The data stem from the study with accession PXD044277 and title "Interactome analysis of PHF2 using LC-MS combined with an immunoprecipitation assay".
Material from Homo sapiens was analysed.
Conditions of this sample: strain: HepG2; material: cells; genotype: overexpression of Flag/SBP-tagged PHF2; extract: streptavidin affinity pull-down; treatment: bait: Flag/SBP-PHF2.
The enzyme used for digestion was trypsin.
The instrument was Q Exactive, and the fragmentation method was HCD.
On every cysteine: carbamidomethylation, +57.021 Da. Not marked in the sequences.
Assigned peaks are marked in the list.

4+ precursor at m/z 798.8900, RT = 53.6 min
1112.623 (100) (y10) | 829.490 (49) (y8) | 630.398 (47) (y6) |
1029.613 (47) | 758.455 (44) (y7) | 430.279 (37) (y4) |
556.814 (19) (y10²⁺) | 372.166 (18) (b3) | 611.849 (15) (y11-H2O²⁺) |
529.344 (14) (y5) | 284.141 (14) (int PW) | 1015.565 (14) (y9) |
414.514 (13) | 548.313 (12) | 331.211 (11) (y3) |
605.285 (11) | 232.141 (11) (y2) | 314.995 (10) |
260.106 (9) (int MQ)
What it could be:
1) GQWLSGFFDYGSFSEIMQPWAQTVVVGR	0.90
Calculated monoisotopic mass: 3191.5175 Da | Precursor error: +4.2 ppm | Intensity explained: 81% | Cleavages seen: 10 of 27 | Species: Homo sapiens | Precursor neutral mass: 3191.531 Da | Stretches of unproven order: G1-W3, L4-Q18, G27-R28